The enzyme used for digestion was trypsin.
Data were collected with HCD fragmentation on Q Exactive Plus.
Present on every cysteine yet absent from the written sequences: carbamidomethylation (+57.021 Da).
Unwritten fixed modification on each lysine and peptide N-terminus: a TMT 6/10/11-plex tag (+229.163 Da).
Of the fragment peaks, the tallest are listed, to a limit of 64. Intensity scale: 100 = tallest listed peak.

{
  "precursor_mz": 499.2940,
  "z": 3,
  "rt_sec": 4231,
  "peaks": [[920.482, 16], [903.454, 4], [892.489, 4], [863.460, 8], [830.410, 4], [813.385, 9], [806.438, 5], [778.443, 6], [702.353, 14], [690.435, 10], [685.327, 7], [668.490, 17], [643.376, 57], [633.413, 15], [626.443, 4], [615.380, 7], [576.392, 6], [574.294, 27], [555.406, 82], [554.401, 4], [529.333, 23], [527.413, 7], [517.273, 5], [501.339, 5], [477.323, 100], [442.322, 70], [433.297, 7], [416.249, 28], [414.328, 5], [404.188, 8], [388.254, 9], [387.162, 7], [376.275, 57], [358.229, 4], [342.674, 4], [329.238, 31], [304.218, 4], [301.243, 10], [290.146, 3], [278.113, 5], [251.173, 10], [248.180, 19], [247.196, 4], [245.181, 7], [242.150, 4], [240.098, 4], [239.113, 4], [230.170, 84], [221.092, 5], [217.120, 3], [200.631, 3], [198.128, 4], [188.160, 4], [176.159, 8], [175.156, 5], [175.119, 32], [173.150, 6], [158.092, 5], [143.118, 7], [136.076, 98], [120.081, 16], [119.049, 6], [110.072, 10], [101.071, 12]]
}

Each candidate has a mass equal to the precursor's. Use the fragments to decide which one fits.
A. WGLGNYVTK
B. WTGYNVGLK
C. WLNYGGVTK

Candidate C. The counts of b and y ions that match are 6 for A, 3 for B and 11 for C.

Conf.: almost certain, 99%
Peaks accounted for: 136.08 imm. Y, 221.09 int YG, 230.17 whole tag, 278.11 int NY, 376.28 y(1), 388.25 a(1), 416.25 b(1), 477.32 y(2), 501.34 a(2), 529.33 b(2), 576.39 y(3), 615.38 a(3), 633.41 y(4), 643.38 b(3), 690.44 y(5), 778.44 a(4), 806.44 b(4), 863.46 b(5), 892.49 a(6), 903.45 b(6)-NH3, 920.48 b(6)